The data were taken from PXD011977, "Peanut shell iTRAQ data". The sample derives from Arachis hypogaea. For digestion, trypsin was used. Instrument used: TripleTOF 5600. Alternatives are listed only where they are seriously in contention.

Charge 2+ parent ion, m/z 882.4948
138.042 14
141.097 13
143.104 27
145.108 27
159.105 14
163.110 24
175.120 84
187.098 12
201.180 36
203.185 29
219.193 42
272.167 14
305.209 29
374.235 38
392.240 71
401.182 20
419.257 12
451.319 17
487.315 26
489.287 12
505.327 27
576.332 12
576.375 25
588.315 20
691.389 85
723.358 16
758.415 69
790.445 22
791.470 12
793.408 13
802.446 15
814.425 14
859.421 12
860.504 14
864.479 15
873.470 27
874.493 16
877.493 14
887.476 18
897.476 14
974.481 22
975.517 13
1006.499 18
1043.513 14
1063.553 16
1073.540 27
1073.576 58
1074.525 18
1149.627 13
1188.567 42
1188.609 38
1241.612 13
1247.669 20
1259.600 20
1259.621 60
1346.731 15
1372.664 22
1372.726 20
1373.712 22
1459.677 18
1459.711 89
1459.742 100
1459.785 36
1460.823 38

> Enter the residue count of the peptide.
Length: 14 residues.

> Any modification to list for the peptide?
Reportable modification: yes; an iTRAQ 8-plex tag on the N-terminus.

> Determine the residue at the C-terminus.
Arginine [R].

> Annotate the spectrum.
y1 +R 175.120
y5 588.315
y7 +GL 758.415
y9 +SE 974.481
y10 +V 1073.576
y11 +D 1188.567
y12 +A 1259.621
y13 +L 1372.726
b1 +[iTRAQ8plex]-S 392.240
b2 +L 505.327
b3 +A 576.375
b4 +D 691.389
b6 +VS 877.493
b8 +EG 1063.553
b10 +LA 1247.669
b11 +V 1346.731
y3-17 401.182
y12-18 1241.612
b2-18 487.315
prec-18^2 873.470

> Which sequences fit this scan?
[iTRAQ8plex]-SLADVSEGLAVQDR
Certainty: 99%